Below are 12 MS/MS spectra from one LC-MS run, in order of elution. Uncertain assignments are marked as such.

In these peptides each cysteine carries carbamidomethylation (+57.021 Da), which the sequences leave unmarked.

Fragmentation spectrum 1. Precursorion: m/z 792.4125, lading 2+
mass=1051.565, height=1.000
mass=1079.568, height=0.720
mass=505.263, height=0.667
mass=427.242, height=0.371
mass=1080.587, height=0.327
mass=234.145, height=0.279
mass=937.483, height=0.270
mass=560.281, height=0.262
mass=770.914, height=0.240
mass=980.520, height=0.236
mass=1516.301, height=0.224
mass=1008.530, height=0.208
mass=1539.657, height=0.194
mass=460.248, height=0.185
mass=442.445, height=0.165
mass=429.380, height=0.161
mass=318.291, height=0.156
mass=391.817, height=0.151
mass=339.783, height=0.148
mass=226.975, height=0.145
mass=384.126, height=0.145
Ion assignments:
y2	234.15
b3	427.24
b9-18^2+	460.25
y5	505.26
b9	937.48
b10	1008.53
a11	1051.57
b11	1079.57
Candidates: {"(carb)-VQRPPSAASAAPSSSK": "35%"}

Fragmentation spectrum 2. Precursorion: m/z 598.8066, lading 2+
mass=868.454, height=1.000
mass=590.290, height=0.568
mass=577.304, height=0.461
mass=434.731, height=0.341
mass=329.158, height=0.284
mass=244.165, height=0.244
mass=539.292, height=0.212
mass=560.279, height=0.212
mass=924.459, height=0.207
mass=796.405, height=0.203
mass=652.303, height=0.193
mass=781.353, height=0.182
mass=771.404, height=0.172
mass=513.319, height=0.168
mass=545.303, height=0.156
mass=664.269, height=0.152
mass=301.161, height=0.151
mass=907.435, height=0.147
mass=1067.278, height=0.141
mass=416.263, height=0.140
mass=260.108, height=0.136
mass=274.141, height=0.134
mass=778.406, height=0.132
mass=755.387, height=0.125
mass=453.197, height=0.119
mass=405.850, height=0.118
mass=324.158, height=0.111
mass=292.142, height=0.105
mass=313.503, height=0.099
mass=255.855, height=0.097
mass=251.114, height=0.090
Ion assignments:
a2	301.16
internal PPE	324.16
b2	329.16
y4	416.26
y8^2+	434.73
internal PPEE	453.20
y5	545.30
p-17^2+	590.29
b5	652.30
y7	771.40
b6	781.35
y8	868.45
Candidates: {"(carb)-ERPPEEVAAR": "40%"}

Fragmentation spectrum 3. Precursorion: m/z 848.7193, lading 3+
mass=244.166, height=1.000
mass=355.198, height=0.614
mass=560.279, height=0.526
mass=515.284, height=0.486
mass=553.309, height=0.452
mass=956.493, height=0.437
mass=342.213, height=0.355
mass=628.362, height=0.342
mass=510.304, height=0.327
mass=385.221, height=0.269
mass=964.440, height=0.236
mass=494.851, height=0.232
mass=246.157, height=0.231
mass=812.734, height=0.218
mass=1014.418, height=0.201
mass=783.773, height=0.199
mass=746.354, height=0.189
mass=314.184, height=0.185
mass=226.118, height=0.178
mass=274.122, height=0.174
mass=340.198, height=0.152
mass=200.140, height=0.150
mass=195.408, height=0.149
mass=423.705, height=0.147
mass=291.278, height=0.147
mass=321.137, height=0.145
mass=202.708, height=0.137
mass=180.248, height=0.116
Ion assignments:
b2-17	226.12
y2	244.17
b3	314.18
y3-18	355.20
b4	385.22
y5	515.28
b6	553.31
y6	628.36
y9	956.49
Candidates: {"(carb)-KAAAPAPEEEM(ox)DECEQALAAEPK": "35%"}

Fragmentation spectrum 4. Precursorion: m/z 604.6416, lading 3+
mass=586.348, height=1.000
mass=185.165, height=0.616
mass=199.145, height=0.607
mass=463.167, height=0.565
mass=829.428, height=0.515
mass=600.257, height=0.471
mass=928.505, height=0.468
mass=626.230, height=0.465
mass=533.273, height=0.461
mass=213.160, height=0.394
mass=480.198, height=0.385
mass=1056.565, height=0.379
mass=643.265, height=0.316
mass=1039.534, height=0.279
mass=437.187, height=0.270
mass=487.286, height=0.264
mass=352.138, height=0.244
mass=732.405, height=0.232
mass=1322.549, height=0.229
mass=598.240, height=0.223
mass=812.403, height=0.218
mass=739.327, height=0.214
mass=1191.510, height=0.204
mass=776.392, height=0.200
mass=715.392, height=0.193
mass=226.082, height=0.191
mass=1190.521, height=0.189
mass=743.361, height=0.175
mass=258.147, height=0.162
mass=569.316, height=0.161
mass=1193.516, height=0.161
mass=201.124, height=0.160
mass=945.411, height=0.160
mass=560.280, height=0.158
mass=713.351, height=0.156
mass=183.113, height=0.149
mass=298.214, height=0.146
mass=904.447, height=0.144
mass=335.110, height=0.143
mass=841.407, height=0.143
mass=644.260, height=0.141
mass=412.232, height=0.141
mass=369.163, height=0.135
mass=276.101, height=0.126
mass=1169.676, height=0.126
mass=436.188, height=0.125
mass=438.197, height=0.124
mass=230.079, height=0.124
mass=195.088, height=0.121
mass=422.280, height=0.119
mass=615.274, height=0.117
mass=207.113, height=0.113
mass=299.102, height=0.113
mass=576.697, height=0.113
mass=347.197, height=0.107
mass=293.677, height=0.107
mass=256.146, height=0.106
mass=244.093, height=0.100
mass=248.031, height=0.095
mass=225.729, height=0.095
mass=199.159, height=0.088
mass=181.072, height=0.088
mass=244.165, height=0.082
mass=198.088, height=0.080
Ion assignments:
b1	181.07
y4^2+	293.68
b3-17	335.11
b3	352.14
b4-17	463.17
b4	480.20
internal QYIQ	533.27
y4-17	569.32
y4	586.35
b5-17	626.23
b5	643.27
y5	715.39
b6-17	739.33
y6-17	812.40
y6	829.43
y7	928.51
y8-17	1039.53
y8	1056.57
Candidates: {"(carb)-HGNQYIQVNEPWKR": "85%"}
Mods: carbamylation on the N-terminus
Matched intensity: 43%
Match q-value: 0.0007

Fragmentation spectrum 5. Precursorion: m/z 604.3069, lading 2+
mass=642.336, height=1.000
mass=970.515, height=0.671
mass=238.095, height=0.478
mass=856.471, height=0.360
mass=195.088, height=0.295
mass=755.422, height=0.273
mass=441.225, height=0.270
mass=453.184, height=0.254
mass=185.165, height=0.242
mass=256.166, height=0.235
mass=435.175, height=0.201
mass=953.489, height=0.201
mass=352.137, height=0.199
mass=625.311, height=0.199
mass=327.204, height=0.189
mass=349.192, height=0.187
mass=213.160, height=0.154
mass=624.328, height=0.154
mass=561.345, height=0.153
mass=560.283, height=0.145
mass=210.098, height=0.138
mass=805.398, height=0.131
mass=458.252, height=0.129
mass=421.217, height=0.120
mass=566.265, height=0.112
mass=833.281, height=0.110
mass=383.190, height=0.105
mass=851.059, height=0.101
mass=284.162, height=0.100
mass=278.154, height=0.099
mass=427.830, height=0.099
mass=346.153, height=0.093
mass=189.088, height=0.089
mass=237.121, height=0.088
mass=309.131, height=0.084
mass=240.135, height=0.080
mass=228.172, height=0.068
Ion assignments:
a2	210.10
b2	238.10
b3	352.14
b4-18	435.18
y3-17	441.23
b4	453.18
y3	458.25
b5	566.27
y5-18	624.33
y5-17	625.31
y5	642.34
y6	755.42
y7	856.47
y8-17	953.49
y8	970.52
Candidates: {"(carb)-GHNTLPSPWR": "90%"}
Mods: carbamylation on the N-terminus
Matched intensity: 61%
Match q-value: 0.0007

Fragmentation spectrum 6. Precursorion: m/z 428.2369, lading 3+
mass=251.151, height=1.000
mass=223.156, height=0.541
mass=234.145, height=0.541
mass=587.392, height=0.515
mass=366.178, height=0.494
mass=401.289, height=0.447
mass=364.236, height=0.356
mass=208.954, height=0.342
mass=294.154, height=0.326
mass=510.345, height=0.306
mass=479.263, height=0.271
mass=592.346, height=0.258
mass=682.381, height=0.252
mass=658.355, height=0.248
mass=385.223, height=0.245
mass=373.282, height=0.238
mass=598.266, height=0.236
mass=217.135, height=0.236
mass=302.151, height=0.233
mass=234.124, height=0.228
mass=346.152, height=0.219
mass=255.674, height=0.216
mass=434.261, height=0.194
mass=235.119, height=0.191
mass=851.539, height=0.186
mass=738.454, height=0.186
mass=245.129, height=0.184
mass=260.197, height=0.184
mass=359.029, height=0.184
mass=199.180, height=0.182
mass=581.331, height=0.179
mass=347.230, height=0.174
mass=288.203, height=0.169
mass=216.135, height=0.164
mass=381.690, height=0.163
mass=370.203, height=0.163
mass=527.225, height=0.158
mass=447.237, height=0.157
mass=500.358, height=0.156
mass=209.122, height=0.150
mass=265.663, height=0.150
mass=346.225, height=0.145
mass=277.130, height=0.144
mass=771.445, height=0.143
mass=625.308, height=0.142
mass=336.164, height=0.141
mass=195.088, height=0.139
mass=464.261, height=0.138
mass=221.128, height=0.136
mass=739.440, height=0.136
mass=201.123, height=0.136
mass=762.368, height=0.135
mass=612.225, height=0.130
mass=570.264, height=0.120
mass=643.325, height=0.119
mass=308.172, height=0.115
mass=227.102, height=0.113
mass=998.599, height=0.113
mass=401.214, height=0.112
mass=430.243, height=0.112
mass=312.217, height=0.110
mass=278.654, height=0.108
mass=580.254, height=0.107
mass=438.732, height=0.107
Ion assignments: none made
Candidates: no reliable match

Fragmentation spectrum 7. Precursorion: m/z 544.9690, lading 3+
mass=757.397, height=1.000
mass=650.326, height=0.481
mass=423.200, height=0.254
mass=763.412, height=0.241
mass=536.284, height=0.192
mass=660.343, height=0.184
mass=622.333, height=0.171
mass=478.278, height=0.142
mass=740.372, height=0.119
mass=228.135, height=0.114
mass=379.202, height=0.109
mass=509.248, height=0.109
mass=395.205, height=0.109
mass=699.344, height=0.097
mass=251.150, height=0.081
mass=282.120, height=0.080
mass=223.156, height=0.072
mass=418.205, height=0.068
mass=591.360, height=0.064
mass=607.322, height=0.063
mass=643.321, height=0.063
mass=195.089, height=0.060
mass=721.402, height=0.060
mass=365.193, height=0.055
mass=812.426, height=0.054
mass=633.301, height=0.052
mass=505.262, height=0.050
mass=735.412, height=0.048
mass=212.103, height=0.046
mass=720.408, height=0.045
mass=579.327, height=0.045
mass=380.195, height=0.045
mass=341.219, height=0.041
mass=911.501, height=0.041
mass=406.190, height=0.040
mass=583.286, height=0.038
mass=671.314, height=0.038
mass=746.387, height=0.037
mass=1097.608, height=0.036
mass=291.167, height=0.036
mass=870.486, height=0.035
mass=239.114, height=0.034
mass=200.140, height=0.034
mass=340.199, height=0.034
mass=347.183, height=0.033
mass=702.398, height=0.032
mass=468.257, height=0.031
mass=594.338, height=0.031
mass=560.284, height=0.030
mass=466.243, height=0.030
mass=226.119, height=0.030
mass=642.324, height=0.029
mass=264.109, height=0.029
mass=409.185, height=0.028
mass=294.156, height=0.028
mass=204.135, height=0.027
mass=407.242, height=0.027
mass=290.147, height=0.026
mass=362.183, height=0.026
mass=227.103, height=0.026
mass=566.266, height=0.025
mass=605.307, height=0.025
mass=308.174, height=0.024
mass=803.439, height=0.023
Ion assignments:
internal IN-28	200.14
b3^2+	212.10
internal LH-28	223.16
internal IN	228.14
internal LH	251.15
y2	290.15
internal PNK	340.20
internal INL	341.22
internal HIN	365.19
y6^2+	379.20
a3	395.21
y3	418.21
b3	423.20
internal PNKQ	468.26
internal LHIN	478.28
b4	536.28
internal PNKQD	583.29
a5	622.33
b5-17	633.30
y5-17	643.32
b5	650.33
y5	660.34
a6	735.41
y6-17	740.37
b6-17	746.39
y6	757.40
b6	763.41
y7	870.49
y9	1097.61
Candidates: {"(carb)-ELHINLIPNKQDR": "90%"}
Mods: carbamylation on the N-terminus
Matched intensity: 73%
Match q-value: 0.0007

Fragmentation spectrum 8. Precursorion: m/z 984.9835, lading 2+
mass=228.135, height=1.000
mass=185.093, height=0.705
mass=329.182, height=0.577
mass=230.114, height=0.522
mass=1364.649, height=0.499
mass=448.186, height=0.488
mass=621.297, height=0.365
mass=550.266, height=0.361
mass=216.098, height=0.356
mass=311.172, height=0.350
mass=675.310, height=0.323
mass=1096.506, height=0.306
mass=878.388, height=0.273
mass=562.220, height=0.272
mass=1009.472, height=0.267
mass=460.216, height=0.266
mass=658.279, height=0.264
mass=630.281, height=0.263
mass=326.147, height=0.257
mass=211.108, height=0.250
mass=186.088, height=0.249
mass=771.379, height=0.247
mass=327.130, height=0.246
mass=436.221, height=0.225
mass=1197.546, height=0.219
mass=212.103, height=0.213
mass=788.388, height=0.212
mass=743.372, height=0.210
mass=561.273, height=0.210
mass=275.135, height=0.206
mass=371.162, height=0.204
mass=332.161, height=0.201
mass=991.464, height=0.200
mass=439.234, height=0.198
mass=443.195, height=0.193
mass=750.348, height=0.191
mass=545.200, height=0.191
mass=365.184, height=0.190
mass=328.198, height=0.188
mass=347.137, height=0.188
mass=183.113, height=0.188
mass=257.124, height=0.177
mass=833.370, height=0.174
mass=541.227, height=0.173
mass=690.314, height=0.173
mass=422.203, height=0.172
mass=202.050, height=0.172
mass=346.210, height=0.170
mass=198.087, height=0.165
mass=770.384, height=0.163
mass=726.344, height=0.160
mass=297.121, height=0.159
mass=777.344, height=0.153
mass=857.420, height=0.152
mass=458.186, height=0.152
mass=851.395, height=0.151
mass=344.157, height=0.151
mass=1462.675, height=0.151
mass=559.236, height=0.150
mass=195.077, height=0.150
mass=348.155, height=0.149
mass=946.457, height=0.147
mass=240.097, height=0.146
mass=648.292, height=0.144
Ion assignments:
b2-18	198.09
b2	216.10
b5-18	439.23
y5	621.30
y6	750.35
b14-18^2+	788.39
y7-18	833.37
y7	851.40
b13	1462.68
Candidates: {"SQAVAWMKSKTEDMVEK at M+1": "40%"}

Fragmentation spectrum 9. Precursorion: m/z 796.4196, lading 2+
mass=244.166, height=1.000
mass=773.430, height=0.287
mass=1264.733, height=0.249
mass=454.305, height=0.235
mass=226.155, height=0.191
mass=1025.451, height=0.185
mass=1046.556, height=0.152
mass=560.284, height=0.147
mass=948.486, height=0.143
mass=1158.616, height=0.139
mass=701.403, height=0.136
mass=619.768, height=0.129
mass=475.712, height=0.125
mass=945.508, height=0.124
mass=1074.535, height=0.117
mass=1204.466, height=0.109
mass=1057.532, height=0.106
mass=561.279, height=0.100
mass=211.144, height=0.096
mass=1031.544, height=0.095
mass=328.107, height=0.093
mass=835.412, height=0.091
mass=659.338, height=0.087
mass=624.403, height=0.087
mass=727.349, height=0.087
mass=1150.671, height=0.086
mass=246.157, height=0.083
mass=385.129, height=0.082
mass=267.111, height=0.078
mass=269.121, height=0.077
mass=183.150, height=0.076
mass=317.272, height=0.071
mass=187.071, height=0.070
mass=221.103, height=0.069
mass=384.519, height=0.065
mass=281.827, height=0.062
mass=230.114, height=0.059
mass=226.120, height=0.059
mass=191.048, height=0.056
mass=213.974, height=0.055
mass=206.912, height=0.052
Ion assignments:
internal LP-28	183.15
b1	191.05
internal LP	211.14
y2-18	226.16
internal TAG	230.11
y2	244.17
b2	328.11
b3	385.13
y4	454.31
b10-18^2+	475.71
y6	624.40
y15^2+	701.40
b11	1025.45
b12-64	1074.54
y12	1150.67
y14	1264.73
Candidates: {"(carb)-M(ox)HGGGPTVTAGLPLPK": "90%"}
Mods: carbamylation on the N-terminus and oxidation on M1
Matched intensity: 53%
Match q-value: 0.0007

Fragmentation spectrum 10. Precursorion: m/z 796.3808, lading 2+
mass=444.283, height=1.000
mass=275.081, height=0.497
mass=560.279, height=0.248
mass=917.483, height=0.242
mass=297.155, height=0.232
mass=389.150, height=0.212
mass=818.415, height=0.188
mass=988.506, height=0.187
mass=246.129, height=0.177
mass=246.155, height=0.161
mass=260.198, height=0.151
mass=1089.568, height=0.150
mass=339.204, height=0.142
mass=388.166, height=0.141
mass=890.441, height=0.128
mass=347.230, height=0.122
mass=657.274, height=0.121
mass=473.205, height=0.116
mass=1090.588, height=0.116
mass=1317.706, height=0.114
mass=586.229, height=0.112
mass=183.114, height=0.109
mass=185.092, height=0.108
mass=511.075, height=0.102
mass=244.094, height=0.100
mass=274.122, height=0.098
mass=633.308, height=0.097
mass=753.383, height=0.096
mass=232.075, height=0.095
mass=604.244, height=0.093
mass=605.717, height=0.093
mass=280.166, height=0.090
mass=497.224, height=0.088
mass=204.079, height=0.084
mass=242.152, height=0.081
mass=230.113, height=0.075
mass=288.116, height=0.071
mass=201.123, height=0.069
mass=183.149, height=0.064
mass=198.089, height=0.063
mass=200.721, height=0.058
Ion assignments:
internal SL-18	183.11
internal PS	185.09
internal SL	201.12
internal EN	244.09
internal CL-28	246.13
y2	260.20
internal CL	274.12
b2	275.08
y3	347.23
b3	388.17
internal CLD	389.15
y4	444.28
b5-18	586.23
b5	604.24
b6-18	657.27
y7	818.42
y8	917.48
y9	988.51
y10	1089.57
Candidates: {"(carb)-ACLDTAVENMPSLK": "90%"}
Mods: carbamylation on the N-terminus
Matched intensity: 62%
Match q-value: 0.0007

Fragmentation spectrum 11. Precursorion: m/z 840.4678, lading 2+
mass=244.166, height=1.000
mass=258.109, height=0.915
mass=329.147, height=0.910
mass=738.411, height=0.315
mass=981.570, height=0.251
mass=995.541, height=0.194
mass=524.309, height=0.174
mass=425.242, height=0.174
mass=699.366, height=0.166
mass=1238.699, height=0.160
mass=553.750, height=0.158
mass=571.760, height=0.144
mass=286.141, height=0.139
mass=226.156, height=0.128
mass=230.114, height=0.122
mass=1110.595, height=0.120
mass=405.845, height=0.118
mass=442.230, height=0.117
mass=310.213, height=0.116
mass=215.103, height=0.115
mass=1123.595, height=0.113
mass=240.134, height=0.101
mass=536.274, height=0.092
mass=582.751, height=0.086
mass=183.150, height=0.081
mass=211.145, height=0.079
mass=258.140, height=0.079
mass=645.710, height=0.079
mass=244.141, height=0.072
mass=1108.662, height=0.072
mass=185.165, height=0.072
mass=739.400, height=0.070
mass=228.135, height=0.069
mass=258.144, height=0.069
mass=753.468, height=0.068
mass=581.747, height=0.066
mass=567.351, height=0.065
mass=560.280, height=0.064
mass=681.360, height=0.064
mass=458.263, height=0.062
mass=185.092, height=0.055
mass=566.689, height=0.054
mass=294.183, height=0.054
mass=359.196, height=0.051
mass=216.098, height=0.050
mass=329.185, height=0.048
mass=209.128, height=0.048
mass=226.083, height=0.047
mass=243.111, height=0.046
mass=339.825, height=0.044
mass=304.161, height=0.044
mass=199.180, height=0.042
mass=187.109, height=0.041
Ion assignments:
internal PL-28	183.15
internal VD-28	187.11
internal PL	211.15
internal VD	215.10
y2-18	226.16
a2	230.11
internal KE-18	240.13
y2	244.17
b2	258.11
internal KE	258.14
internal PLV	310.21
b3	329.15
y3	359.20
internal PLVD	425.24
b4	442.23
y4	458.26
internal PLVDV	524.31
b6-18	681.36
b6	699.37
y9	981.57
y10	1110.60
b10	1123.60
y11	1238.70
Candidates: {"(carb)-DVAIKEPLVDVVDPK": "85%"}
Mods: carbamylation on the N-terminus
Matched intensity: 67%
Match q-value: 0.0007

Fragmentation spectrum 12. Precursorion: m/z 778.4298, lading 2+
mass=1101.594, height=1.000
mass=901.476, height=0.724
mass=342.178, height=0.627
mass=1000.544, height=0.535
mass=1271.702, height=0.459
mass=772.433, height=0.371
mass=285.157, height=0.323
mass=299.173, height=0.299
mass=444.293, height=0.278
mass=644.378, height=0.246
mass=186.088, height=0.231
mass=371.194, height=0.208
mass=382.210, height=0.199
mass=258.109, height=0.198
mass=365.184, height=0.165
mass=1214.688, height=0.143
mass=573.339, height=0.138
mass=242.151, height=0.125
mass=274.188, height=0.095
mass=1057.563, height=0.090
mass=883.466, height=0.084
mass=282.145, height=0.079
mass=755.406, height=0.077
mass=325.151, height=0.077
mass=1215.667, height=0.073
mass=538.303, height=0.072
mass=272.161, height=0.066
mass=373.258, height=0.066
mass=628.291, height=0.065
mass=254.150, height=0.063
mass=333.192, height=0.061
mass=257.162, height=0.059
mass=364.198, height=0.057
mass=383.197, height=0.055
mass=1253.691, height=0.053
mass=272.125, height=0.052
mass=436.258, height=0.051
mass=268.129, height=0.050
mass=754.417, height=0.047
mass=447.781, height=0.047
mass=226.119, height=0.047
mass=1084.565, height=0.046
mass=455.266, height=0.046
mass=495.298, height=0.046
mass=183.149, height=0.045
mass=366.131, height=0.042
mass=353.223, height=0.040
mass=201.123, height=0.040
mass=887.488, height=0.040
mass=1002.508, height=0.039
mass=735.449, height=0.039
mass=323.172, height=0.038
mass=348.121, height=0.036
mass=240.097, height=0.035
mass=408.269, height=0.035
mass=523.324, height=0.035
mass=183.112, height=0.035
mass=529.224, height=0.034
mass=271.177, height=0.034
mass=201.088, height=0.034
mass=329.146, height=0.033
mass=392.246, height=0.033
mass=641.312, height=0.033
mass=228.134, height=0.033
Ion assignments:
internal TV-18	183.11
internal QG	186.09
internal AE	201.09
internal TV	201.12
internal EQ-18	240.10
internal GLT-18	254.15
a2	257.16
internal EQ	258.11
b2-17	268.13
internal AEA	272.13
internal GLT	272.16
y2	274.19
b2	285.16
internal QGL	299.17
b3-17	325.15
internal EQA	329.15
b3	342.18
internal AEAV	371.19
y3	373.26
y4	444.29
b4	455.27
b5-18	538.30
y5	573.34
y6	644.38
y7-18	754.42
y7-17	755.41
y7	772.43
y8-18	883.47
y8	901.48
y9	1000.54
y10-17	1084.57
y10	1101.59
y11	1214.69
y12-18	1253.69
y12	1271.70
Candidates: {"(carb)-IQGLTVEQAEAVVR": "80%"}

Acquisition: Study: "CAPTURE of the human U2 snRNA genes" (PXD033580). Species of origin: Homo sapiens. Recorded for this sample: strain: HEK293 stably expressing dCas9BAP and BirA; material: crosslinked chromatin; treatment: no guide (dCas9 alone); extract: streptavidin pull-down of biotinylated dCas9 (CAPTURE). Digested with trypsin. Spectra were acquired by HCD fragmentation; the instrument was Q Exactive.